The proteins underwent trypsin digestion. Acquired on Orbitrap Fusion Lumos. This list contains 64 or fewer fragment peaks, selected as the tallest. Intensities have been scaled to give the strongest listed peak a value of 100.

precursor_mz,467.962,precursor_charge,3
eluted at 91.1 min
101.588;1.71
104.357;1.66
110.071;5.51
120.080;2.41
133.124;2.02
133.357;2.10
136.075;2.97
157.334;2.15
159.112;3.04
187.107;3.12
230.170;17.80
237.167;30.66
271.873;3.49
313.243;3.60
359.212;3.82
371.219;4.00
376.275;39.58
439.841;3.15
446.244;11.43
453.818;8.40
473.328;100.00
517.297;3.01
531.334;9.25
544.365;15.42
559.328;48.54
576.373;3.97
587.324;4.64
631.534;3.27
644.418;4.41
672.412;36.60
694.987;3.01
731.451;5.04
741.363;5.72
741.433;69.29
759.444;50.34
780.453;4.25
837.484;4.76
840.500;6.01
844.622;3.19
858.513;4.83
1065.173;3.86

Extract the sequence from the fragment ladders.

The precursor at m/z 467.962, charge 3+, has a neutral mass of 1400.864 Da.

y ladder (C-terminus first), start = water + proton (19.018):
y1 376.275: +357.257 = K(+229.16)
y2 473.328: +97.053 = P
y3 544.365: +71.037 = A
Spacing between the final y ion and MH+: 857.51 = an unresolved gap

We read the b series from the N-terminus, starting from a proton (1.007):
b1 359.212: +358.205 = E with the terminal +229.16
b2 446.244: +87.032 = S
b3 559.328: +113.084 = L/I
b4 672.412: +113.084 = L/I
b5 759.444: +87.032 = S
b6 858.513: +99.069 = V
From the final b ion to the full peptide (MH+, water subtracted): 525.35 = an unresolved gap

matched_peptide = [+229.1629]-ESLLSVAPK[+229.1629]; calculated_mass = 1400.864 Da. The ladders do not distinguish L from I.

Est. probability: 0.99
Fragment annotation: 376.275 [y1]; 473.328 [y2]; 237.167 [y2 2+]; 544.365 [y3]; 359.212 [b1]; 446.244 [b2]; 559.328 [b3]; 672.412 [b4]; 759.444 [b5]; 858.513 [b6]; 741.433 [b5-H2O]; 840.500 [b6-H2O]; 531.334 [a3]; 644.418 [a4]; 731.451 [a5]; 159.112 [internal SV-CO]; 187.107 [internal SV]; 230.170 [whole tag]